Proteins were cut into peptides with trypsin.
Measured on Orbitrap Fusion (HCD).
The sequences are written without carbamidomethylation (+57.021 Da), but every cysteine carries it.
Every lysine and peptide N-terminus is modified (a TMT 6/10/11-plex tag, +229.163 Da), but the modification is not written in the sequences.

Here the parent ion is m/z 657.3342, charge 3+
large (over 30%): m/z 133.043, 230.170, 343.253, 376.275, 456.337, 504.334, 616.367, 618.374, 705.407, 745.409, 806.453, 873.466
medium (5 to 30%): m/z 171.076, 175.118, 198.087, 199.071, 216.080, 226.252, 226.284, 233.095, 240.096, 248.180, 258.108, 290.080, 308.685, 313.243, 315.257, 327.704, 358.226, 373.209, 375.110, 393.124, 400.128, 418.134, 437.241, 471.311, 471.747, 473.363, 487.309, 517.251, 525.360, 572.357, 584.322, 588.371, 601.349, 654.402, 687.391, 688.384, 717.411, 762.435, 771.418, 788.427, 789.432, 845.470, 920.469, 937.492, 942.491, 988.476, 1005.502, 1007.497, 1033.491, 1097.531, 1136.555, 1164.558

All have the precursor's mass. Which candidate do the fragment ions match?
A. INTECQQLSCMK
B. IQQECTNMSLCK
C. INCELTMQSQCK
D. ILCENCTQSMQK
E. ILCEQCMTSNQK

Option: E; peptide: ILCEQCMTSNQK. The counts of b and y ions that match are 3 for A, 3 for B, 2 for C, 6 for D and 13 for E.

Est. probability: 99%
Peaks accounted for:
133.043 → Imm-C(cam)
230.170 → tag ion
233.095 → MT internal
240.096 → EQ-18 internal
258.108 → EQ internal
290.080 → CE internal
315.257 → a1
343.253 → b1
376.275 → y1
393.124 → CMT internal
400.128 → CEQ-18 internal
418.134 → CEQ internal
456.337 → b2
487.309 → y2-17
504.334 → y2
588.371 → a3
601.349 → y3-17
616.367 → b3
618.374 → y3
687.391 → y4-18
688.384 → y4-17
705.407 → y4
717.411 → a4
745.409 → b4
789.432 → y5-17
806.453 → y5
845.470 → a5
873.466 → b5
920.469 → y6-17
937.492 → y6
1005.502 → a6
1033.491 → b6
1097.531 → y7